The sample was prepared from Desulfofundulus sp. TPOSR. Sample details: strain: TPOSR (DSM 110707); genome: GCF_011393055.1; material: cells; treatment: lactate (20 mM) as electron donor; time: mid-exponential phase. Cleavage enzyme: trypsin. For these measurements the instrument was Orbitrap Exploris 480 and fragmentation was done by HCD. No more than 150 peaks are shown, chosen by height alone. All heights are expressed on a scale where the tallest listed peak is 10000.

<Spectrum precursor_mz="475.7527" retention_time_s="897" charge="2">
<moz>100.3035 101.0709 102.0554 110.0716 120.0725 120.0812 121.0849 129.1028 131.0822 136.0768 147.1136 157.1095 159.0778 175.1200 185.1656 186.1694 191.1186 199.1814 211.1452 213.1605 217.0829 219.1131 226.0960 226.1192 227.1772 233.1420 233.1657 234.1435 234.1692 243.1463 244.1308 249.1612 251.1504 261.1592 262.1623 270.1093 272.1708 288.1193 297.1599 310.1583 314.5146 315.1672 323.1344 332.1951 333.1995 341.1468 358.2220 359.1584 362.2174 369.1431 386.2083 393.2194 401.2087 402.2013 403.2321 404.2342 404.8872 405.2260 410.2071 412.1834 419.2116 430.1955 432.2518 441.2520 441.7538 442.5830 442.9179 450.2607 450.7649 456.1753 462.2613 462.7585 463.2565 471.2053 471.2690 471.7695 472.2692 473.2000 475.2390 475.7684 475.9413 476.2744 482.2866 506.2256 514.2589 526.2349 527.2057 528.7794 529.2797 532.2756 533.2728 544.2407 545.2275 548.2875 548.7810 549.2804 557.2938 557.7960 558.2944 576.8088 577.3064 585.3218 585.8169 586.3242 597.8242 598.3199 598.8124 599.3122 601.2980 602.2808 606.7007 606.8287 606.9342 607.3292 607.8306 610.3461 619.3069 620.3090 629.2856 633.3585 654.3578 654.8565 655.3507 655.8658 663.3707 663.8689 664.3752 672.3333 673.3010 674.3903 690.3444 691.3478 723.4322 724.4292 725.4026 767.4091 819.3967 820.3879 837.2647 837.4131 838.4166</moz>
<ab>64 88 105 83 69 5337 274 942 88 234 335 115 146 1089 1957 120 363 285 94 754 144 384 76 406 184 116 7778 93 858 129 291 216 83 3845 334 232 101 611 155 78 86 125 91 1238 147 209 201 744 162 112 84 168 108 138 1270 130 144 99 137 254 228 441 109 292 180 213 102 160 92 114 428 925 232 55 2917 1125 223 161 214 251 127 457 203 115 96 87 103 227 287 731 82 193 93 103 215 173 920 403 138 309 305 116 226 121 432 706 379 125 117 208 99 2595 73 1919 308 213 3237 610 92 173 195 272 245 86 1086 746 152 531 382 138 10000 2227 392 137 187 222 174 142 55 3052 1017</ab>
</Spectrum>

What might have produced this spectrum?
LFASEAANK - 99%

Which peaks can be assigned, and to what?
102.0554 imm E, 120.0812 imm F, 121.0849 imm F iso1, 129.1028 y1-H2O, 131.0822 int. AS-CO, 147.1136 y1, 159.0778 int. AS, 191.1186 int. FA-CO, 217.0829 int. SE, 219.1131 int. FA, 233.1657 a2, 234.1692 a2 iso1, 243.1463 b2-H2O, 244.1308 y2-NH3, 261.1592 b2, 262.1623 b2 iso1, 270.1093 int. ASE-H2O, 288.1193 int. ASE, 310.1583 y6++, 315.1672 y3-NH3, 332.1951 b3, 333.1995 b3 iso1, 359.1584 int. ASEA, 386.2083 y4-NH3, 403.2321 y4, 404.2342 y4 iso1, 410.2071 y8-H2O++, 419.2116 y8++, 514.2589 y5-H2O, 532.2756 y5, 601.2980 b6-H2O, 602.2808 y6-NH3, 619.3069 b6, 620.3090 b6 iso1, 672.3333 b7-H2O, 690.3444 b7, 691.3478 b7 iso1, 819.3967 y8-H2O, 820.3879 y8-NH3, 837.4131 y8, 838.4166 y8 iso1

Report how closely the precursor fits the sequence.
The mass error is +4.2 ppm, as the calculated m/z is 475.7507.

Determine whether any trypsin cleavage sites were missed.
No missed cleavages.